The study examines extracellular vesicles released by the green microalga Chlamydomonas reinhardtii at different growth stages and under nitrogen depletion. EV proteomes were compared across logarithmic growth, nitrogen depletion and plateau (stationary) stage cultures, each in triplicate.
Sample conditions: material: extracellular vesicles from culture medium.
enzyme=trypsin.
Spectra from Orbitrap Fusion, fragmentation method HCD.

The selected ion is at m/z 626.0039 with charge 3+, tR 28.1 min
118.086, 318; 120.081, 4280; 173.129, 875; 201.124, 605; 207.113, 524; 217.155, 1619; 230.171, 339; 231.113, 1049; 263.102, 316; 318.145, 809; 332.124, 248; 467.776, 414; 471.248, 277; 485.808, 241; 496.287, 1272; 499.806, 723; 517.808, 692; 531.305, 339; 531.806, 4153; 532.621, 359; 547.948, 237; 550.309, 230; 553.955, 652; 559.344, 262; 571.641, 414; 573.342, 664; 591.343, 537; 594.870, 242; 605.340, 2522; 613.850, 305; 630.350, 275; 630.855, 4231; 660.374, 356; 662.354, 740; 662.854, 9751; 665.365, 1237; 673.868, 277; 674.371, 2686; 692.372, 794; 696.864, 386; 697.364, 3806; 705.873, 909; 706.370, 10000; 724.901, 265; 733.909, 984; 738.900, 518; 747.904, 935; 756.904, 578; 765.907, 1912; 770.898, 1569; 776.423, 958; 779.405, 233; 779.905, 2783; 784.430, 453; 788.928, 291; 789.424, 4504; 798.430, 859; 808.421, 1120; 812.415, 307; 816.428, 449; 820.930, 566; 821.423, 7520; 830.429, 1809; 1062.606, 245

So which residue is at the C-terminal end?
Valine (V).

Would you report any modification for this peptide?
Yes (a TMT 6/10/11-plex tag on the N-terminus, a TMT 6/10/11-plex tag on K1 and oxidation on M4).

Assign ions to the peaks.
118.086 (y1 +V), 217.155 (y2 +V), 467.776 (b4^2), 496.287 (b5^2 +G), 1062.606 (b6 +A), 531.806 (b6^2), 605.340 (b7^2 +F), 662.854 (b8^2 +D), 706.370 (b9^2 +S), 779.905 (b10^2 +F), 830.429 (b11^2 +T), 697.364 (b9-18^2), 770.898 (b10-18^2), 821.423 (b11-18^2), 173.129 (int TV-28), 201.124 (int TV), 263.102 (int FD), 120.081 (F immonium), 230.171 (cleaved tag)

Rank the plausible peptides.
[TMT6plex]-K[TMT6plex]EAM[Oxidation]GAFDSFTVV - 0.99

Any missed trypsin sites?
1 left uncut: after K1.

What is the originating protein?
Oxygen-evolving enhancer protein 2, chloroplastic (PSBP, P11471), residues 233 to 245.

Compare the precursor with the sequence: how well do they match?
Expected m/z 626.0024; deviation +2.4 ppm.